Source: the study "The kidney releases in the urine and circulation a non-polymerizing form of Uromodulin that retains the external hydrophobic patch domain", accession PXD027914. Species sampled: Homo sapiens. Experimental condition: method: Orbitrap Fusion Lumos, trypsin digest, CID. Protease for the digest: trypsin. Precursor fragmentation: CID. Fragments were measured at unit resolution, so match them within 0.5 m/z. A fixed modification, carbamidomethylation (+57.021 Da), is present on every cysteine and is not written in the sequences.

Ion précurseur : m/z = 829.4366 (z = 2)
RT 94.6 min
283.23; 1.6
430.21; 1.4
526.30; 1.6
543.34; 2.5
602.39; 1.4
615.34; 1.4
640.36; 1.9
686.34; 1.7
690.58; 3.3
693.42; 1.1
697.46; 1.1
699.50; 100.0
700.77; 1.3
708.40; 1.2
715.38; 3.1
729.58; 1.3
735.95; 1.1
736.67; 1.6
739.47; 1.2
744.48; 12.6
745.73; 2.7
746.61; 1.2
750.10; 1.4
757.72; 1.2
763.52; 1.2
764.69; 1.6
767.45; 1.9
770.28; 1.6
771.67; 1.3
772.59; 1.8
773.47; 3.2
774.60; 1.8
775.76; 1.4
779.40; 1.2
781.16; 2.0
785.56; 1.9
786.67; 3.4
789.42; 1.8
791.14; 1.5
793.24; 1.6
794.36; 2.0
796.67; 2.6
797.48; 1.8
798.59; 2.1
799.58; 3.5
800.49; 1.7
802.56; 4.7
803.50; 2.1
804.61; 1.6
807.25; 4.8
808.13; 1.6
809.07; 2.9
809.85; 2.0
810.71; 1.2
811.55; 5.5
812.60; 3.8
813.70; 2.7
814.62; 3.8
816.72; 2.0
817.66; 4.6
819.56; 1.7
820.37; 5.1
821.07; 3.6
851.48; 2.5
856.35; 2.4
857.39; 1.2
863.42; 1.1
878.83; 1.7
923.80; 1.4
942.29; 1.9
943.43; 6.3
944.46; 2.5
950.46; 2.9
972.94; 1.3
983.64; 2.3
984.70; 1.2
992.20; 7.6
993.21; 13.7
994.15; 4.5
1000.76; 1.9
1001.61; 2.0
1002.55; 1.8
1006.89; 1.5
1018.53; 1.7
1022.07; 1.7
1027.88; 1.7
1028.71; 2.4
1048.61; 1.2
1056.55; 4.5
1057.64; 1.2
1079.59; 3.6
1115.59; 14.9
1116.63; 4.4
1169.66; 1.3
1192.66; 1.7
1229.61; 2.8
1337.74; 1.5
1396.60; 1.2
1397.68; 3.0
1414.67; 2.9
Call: FIPANPNMSPLESIK
Match probability: 30%
Also possible: other - 70%
Observed mass: 1656.859 Da
Interpreted peaks:
ion	m/z
y13^2	699.50
y10	1115.59
y10 iso1	1116.63
y7	773.47
y13	1397.68
y11	1229.61
b5	543.34
y9-NH3	1001.61
y7 iso1	774.60